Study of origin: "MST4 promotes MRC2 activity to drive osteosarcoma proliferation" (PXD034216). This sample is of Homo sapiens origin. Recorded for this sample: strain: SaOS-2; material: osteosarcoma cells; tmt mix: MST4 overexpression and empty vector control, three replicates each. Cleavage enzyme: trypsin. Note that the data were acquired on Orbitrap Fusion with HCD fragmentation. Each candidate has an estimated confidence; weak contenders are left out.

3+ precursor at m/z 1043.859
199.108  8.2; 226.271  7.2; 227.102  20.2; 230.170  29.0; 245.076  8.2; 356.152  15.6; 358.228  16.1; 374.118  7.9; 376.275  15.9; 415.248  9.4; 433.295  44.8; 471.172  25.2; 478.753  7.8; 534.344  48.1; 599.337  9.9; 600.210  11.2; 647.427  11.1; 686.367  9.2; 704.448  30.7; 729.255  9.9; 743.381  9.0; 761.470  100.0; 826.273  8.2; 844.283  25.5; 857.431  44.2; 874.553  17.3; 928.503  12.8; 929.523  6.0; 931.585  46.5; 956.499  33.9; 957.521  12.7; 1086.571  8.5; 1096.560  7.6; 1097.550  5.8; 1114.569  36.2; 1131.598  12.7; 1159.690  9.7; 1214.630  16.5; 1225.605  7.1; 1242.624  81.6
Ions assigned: 376.275: y(1), 433.295: y(2), 534.344: y(3), 647.427: y(4), 704.448: y(5), 761.470: y(6), 874.553: y(7), 931.585: y(8), 1159.690: y(10), 358.228: b(1), 415.248: b(2), 599.337: b(4), 686.367: b(5), 743.381: b(6), 857.431: b(7), 956.499: b(8), 1114.569: b(10), 1242.624: b(11), 1096.560: b(10)-H2O, 1097.550: b(10)-NH3, 1225.605: b(11)-NH3, 928.503: a(8), 1086.571: a(10), 1214.630: a(11), 199.108: internal PE-CO, 227.102: internal PE, 245.076: internal ED, 374.118: internal EED, 471.172: internal PEED, 600.210: internal PEEDE, 729.255: internal PEEDEE, 230.170: cleaved tag
Match: (tmt)-QGPSSGNVSAQPEEDEEDLGIGGLTGK(tmt)
Estimated confidence: confident, 99%
Could also be: -
Chemical formula: C125[13C]8H215N33[15N]2O51
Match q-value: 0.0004
Protein match: Gamma-tubulin complex component 4 (TUBGCP4, Q9UGJ1)
Residues: 207-233
Species: Homo sapiens